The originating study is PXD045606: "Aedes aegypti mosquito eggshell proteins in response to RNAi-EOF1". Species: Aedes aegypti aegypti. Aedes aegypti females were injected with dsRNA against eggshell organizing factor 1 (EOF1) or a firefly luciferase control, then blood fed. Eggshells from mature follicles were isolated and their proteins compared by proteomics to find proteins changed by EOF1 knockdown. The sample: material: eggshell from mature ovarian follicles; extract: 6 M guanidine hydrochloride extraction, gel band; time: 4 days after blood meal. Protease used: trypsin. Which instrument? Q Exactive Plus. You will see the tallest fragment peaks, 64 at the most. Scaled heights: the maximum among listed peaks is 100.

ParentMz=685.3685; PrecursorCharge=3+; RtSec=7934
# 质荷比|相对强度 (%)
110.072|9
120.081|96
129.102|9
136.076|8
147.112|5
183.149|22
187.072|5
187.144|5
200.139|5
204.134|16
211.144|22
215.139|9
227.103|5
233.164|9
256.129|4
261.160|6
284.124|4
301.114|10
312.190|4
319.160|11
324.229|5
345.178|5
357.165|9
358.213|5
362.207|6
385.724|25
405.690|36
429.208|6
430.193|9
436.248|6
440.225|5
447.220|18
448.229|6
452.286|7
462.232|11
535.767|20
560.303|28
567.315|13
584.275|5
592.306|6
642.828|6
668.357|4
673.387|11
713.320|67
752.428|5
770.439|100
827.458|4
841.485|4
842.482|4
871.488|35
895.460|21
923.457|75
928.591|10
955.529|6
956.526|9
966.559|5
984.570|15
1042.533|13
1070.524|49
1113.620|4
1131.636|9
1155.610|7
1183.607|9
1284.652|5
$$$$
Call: RPGESGEPLFLTPLLQDGK
Estimated probability: 0.99
Formula: C92H148N24O29
Monoisotopic mass: 2053.0844 Da
Error: -0.4 ppm
Backbone bonds with an ion: 14 of 18
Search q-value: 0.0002
Measured neutral mass: 2053.084 Da
Order not fixed by the main ion series: R1-E4, S5-G6
Ion assignments: 147.112 y1; 204.134 y2; 319.160 y3; 447.220 y4; 560.303 y5; 673.387 y6; 770.439 y7; 385.724 y7^2; 871.488 y8; 436.248 y8^2; 984.570 y9; 1131.636 y10; 440.225 b4; 584.275 b6; 713.320 b7; 357.165 b7^2; 405.690 b8^2; 923.457 b9; 462.232 b9^2; 1070.524 b10; 535.767 b10^2; 1183.607 b11; 592.306 b11^2; 1284.652 b12; 642.828 b12^2; 129.102 y1-H2O; 429.208 y4-H2O; 430.193 y4-NH3; 752.428 y7-H2O; 966.559 y9-H2O; 1113.620 y10-H2O; 895.460 a9; 1042.533 a10; 1155.610 a11; 183.149 internal-PL-CO; 187.072 internal-GE; 187.144 internal-LT-CO; 211.144 internal-PL; 215.139 internal-LT; 227.103 internal-EP; 233.164 internal-LF-CO; 261.160 internal-LF; 284.124 internal-PGE; 301.114 internal-QDG; 312.190 internal-LTP; 324.229 internal-PLL; 358.213 internal-PLF; 362.207 internal-FLT; 452.286 internal-PLLQ; 567.315 internal-PLLQD; 120.081 imm F